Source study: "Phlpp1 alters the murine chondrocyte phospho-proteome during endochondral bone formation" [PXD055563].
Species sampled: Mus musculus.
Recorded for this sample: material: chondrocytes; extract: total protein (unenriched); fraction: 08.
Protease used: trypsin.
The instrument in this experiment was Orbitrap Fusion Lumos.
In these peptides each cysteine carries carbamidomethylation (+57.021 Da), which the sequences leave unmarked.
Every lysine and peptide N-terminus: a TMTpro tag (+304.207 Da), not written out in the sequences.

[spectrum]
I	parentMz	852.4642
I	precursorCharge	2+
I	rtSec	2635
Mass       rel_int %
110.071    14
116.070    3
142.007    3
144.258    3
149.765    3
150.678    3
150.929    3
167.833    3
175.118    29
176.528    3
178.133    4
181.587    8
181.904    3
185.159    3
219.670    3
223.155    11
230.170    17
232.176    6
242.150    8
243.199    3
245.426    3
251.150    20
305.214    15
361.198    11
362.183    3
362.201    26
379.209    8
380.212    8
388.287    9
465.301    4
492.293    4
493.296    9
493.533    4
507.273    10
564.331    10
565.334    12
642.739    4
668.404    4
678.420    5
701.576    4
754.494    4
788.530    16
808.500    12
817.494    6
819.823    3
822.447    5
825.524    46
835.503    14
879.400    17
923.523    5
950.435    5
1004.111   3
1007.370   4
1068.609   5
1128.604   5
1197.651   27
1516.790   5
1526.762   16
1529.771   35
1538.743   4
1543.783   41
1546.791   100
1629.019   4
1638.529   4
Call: SDEQDAFKR
Confidence in the match: 0.95
Formula: C61[13C]14H120N16[15N]4O24
Matched intensity: 25%
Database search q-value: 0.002
Protein's organism: Mus musculus
Order not shown by the fragments: S1-D2, Q4-D5, F7-K8
Assigned peaks: 175.118 is y1, 305.214 is tag ion, 507.273 is b2, 754.494 is y3, 808.500 is y4-NH3, 825.524 is y4, 879.400 is b5, 923.523 is y5-NH3, 950.435 is b6, 1068.609 is y6, 1197.651 is y7